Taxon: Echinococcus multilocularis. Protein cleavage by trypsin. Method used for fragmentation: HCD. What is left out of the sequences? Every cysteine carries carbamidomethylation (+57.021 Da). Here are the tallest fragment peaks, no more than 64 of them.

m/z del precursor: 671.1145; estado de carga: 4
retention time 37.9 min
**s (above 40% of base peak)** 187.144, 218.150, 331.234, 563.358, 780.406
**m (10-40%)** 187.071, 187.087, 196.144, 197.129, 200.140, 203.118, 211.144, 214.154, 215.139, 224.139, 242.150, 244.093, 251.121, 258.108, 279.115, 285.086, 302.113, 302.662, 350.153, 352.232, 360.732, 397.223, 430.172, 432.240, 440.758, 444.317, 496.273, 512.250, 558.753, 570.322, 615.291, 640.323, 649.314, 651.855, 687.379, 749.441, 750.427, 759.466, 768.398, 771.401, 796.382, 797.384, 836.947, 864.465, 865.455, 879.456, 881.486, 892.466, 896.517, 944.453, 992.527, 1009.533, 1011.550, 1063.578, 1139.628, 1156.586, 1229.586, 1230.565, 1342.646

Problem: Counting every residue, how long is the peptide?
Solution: Residues: 23.

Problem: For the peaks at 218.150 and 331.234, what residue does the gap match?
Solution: The step is 113.084; leucine or isoleucine (L/I) has residue mass 113.084 and matches it.

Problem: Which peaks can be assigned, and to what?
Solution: 218.150 [y2 +AK] | 331.234 [y3 +I] | 444.317 [y4 +I] | 759.466 [y7 +SEV] | 896.517 [y8 +H] | 1011.550 [y9 +D] | 570.322 [y10++ +K] | 651.855 [y11++ +Y] | 687.379 [y12++ +A] | 780.406 [y14++ +GE] | 836.947 [y15++ +L] | 771.401 [y20+++] | 242.150 [b2 +QL] | 881.486 [b7] | 200.140 [y2-H2O] | 892.466 [y16-NH3++] | 224.139 [b2-H2O] | 352.232 [b3-H2O] | 563.358 [b5-NH3] | 864.465 [b7-NH3] | 432.240 [b7-H2O++] | 992.527 [b8-NH3] | 496.273 [b8-H2O++] | 214.154 [a2] | 187.071 [int(GE)] | 211.144 [int(PL)] | 244.093 [int(DQ)] | 258.108 [int(GEA)] | 302.113 [int(WD)] | 397.223 [int(PLW)] | 430.172 [int(WDQ)] | 512.250 [int(PLWD)]

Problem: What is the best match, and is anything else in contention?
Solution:
* QLKPLWDQLGEAYKDHSEVIIAK (0.99)

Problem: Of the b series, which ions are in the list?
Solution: b2 and b7.

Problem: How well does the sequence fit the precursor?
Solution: Against the calculated m/z of 671.1129, the error is +2.4 ppm.

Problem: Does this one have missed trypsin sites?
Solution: 1 left uncut: after K14.

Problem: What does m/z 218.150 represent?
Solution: m/z 218.150 represents y2, namely the last 2 residues (AK), charge 1+.